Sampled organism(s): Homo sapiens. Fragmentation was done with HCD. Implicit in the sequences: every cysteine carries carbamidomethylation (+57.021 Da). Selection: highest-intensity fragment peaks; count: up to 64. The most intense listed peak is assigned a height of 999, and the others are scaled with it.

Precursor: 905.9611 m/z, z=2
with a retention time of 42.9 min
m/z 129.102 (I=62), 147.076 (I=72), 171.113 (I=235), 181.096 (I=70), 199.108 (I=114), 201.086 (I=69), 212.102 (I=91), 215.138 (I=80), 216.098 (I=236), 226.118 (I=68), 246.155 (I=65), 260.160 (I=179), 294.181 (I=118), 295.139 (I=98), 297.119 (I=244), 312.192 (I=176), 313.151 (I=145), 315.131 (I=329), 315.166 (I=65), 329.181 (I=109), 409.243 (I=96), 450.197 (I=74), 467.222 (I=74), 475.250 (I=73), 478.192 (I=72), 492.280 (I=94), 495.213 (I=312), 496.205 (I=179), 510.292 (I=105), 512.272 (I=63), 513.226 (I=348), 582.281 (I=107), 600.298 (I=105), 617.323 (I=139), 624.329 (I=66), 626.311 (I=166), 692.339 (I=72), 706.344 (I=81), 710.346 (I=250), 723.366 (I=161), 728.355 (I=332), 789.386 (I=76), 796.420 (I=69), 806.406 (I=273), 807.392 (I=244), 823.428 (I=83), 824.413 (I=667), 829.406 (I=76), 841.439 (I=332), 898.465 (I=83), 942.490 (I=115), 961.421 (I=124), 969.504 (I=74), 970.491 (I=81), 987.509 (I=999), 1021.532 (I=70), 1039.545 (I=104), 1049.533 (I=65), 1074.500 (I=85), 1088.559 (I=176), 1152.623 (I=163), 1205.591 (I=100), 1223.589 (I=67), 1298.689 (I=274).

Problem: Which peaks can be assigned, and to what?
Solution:
- y2 +GA, 147.076
- y3 +L, 260.160
- y5 +SQ, 475.250
- y11, 987.509
- y12 +T, 1088.559
- y14 +PL, 1298.689
- b2 +EA, 201.086
- b3 +N, 315.131
- b5 +PT, 513.226
- b7 +PL, 723.366
- b8 +T, 824.413
- b11 +PGA, 1049.533
- b13 +SS, 1223.589
- y11-H2O, 969.504
- y11-NH3, 970.491
- b3-H2O, 297.119
- b5-NH3, 496.205
- b7-NH3, 706.344
- b8-H2O, 806.406
- b8-NH3, 807.392
- a8, 796.420
- a11, 1021.532
- int. LG, 171.113
- int. PT-H2O, 181.096
- int. PT, 199.108
- int. NP, 212.102
- int. LT, 215.138
- int. SQ, 216.098
- int. PGA, 226.118
- int. TPL-H2O, 294.181
- int. NPT-H2O, 295.139
- int. TPL, 312.192
- int. NPT, 313.151
- int. LSQ, 329.181
- int. PTPL, 409.243
- int. PTPLT, 510.292

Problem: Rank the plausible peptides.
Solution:
1. EANPTPLTPGASSLSQLGA (confidence 0.99)

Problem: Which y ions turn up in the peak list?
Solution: y2, y3, y5, y11, y12 and y14.

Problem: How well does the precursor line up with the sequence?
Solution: The calculated m/z equals 905.9627; accordingly, the error equals -1.8 ppm.

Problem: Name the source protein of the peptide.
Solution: Splicing factor YJU2 (YJU2, Q9BW85), residues 294 to 312.